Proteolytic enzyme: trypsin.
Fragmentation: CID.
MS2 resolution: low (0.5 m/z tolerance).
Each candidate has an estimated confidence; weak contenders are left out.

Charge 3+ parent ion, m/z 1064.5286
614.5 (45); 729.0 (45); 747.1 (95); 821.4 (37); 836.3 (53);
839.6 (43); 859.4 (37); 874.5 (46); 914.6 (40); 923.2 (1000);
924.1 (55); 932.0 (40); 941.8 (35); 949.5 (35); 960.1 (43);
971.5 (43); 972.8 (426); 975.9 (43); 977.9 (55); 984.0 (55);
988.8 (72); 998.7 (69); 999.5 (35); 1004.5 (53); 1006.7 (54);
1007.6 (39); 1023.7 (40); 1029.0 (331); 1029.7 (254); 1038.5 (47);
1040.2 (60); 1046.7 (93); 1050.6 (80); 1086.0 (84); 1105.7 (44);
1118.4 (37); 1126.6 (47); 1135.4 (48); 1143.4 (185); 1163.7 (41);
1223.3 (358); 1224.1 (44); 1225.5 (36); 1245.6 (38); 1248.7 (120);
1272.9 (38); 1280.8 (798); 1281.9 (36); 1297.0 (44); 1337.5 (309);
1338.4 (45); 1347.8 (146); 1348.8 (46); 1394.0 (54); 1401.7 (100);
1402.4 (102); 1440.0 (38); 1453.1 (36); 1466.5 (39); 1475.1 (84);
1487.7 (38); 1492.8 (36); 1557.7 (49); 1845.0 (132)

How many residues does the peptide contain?
It has 28 residues.

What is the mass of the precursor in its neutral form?
Computed: 3190.564 Da. Method: (m/z − 1.00728) × 3.

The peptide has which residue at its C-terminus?
K, lysine.

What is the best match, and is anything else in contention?
ELFELDC(cam)DILVPAAISNQITEDNAHDIK(+8)
Probability: 99%

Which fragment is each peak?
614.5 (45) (unassigned); 729.0 (45) (unassigned); 747.1 (95) (y13(2+)); 821.4 (37) (unassigned); 836.3 (53) (unassigned);
839.6 (43) (unassigned); 859.4 (37) (unassigned); 874.5 (46) (y16(2+)); 914.6 (40) (unassigned); 923.2 (1000) (y17(2+));
924.1 (55) (unassigned); 932.0 (40) (unassigned); 941.8 (35) (unassigned); 949.5 (35) (y8); 960.1 (43) (unassigned);
971.5 (43) (unassigned); 972.8 (426) (y18(2+)); 975.9 (43) (unassigned); 977.9 (55) (unassigned); 984.0 (55) (unassigned);
988.8 (72) (unassigned); 998.7 (69) (unassigned); 999.5 (35) (unassigned); 1004.5 (53) (b8-H2O); 1006.7 (54) (unassigned);
1007.6 (39) (unassigned); 1023.7 (40) (unassigned); 1029.0 (331) (y19(2+)); 1029.7 (254) (unassigned); 1038.5 (47) (unassigned);
1040.2 (60) (unassigned); 1046.7 (93) (unassigned); 1050.6 (80) (y9); 1086.0 (84) (y20(2+)); 1105.7 (44) (unassigned);
1118.4 (37) (unassigned); 1126.6 (47) (unassigned); 1135.4 (48) (b9); 1143.4 (185) (y21(2+)); 1163.7 (41) (y10);
1223.3 (358) (y22(2+)); 1224.1 (44) (unassigned); 1225.5 (36) (unassigned); 1245.6 (38) (unassigned); 1248.7 (120) (b10);
1272.9 (38) (unassigned); 1280.8 (798) (y23(2+)); 1281.9 (36) (unassigned); 1297.0 (44) (unassigned); 1337.5 (309) (y24(2+));
1338.4 (45) (unassigned); 1347.8 (146) (b11); 1348.8 (46) (b11 iso1); 1394.0 (54) (unassigned); 1401.7 (100) (y25(2+));
1402.4 (102) (unassigned); 1440.0 (38) (unassigned); 1453.1 (36) (unassigned); 1466.5 (39) (unassigned); 1475.1 (84) (y26(2+));
1487.7 (38) (unassigned); 1492.8 (36) (y13); 1557.7 (49) (unassigned); 1845.0 (132) (y17)

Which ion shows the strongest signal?
m/z 923.2 corresponds to y17(2+), i.e. the last 17 residues (PAAISNQITEDNAHDIK), charge 2+.